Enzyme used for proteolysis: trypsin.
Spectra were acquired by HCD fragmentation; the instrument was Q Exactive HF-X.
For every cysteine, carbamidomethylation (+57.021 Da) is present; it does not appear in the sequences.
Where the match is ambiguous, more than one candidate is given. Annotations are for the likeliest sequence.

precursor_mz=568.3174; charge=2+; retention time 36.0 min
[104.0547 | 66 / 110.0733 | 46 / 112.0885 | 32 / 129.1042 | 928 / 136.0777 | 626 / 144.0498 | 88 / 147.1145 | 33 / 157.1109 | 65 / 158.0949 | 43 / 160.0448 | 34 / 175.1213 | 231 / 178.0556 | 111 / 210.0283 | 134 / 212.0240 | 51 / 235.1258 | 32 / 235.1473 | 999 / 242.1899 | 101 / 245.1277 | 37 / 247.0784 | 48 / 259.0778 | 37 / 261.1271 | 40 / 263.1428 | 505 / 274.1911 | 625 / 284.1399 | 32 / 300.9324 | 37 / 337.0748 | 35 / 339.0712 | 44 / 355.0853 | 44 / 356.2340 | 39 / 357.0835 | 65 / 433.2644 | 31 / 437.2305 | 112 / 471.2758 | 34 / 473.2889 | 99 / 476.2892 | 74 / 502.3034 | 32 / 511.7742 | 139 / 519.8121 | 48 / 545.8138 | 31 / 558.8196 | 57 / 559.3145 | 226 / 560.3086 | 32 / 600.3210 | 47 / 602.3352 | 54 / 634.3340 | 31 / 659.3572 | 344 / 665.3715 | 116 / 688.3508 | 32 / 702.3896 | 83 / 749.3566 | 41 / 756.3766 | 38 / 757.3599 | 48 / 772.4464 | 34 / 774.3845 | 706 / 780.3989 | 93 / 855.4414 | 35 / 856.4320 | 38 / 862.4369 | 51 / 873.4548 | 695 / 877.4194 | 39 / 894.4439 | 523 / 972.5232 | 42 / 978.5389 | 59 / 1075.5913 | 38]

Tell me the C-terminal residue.
Arginine (R)

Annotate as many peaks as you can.
mz,ion
175.1213,y1 +R
274.1911,y2 +V
502.3034,y4 +ID
665.3715,y5 +Y
780.3989,y6 +D
894.4439,y7 +N
511.7742,y8 2+ +K
242.1899,b2 +LK
356.2340,b3 +N
634.3340,b5 +DY
862.4369,b7 +ID
157.1109,y1-H2O
158.0949,y1-NH3
877.4194,y7-NH3
559.3145,precursor-H2O 2+
112.0885,imm R-NH3
136.0777,imm Y

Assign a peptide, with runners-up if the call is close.
LKNDYIDVR 0.99
Likely co-fragmented peptide: RYIPEITSR [z=2] - b3 433.2644, y4 476.2892, b5 659.3572, y6 702.3896, b6 772.4464, y8 978.5389